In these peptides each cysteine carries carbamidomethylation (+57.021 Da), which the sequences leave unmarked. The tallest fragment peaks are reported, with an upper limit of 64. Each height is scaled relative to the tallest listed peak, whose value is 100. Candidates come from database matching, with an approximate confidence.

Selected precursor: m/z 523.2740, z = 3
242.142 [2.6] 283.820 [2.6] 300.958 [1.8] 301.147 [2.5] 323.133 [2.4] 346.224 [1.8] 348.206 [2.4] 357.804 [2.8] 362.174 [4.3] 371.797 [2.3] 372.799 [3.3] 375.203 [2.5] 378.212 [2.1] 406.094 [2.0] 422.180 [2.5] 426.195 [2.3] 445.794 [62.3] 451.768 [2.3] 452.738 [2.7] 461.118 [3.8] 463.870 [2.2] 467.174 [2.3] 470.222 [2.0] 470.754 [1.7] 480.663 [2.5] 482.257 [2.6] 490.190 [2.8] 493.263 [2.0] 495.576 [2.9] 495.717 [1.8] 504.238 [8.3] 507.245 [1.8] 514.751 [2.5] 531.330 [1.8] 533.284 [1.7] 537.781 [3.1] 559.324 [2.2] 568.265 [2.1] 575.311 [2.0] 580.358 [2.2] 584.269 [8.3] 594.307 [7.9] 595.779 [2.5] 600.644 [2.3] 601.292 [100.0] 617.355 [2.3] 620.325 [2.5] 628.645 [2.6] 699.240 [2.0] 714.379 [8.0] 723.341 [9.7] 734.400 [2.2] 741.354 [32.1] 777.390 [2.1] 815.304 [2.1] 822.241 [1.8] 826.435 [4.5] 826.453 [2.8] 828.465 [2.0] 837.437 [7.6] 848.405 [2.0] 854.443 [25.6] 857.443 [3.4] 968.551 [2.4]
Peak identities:
601.29  y(5)
741.35  b(6)
854.44  b(7)
723.34  b(6)-H2O
584.27  y(5)-NH3
504.24  y(4)
714.38  y(6)
594.31  b(5)-H2O
362.17  b(6)-H2O^2+
301.15  y(5)^2+
375.20  y(3)
348.21  b(3)
493.26  b(4)-H2O
507.25  int. IYTE
Peptide call: HPIYTELLPEEAR
Assignment confidence: almost certain, 99%
PTMs: none; Precursor mass error: -2.6 ppm; Share of listed intensity explained: 54%; Bond coverage: 6 of 12; Source protein: Arginine N-succinyltransferase, beta chain (CCNA_01678, A0A0H3CA03); Organism: Caulobacter vibrioides; Precursor neutral mass: 1566.800 Da; Order taken from the database: H1-I3, Y4-E6, E11-R13

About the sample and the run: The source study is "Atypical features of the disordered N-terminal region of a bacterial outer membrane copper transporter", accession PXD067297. The biological source of the sample is Caulobacter vibrioides NA1000. Recorded for this sample: strain: NA1000; medium: PYE. Digestion protease: trypsin. MS used: timsTOF Pro.